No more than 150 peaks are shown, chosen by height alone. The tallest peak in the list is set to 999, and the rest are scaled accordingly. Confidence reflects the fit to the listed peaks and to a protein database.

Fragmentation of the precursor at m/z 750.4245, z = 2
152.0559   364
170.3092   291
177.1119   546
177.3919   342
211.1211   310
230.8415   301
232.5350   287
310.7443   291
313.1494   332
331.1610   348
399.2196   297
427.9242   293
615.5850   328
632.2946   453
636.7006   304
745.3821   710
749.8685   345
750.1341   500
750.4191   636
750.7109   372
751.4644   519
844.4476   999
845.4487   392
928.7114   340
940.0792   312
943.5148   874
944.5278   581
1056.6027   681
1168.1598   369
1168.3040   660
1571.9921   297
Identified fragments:
632.2946	y5
745.3821	y6
844.4476	y7
943.5148	y8
1056.6027	y9
331.1610	b4
313.1494	b4-H2O
750.4191	parent++
845.4487	y7 M+1
Assignment: SGSVLLVVLEEAQR
Chance of being right: 0.90
Share of listed intensity explained: 40%; Backbone bonds with an ion: 6 of 13; Observed mass: 1498.834 Da; Order not shown by the fragments: S1-V4, E10-R14

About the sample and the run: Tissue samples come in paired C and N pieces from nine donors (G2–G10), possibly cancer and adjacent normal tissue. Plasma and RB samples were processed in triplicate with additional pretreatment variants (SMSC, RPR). Cleavage enzyme: trypsin. Peptides were fragmented with HCD.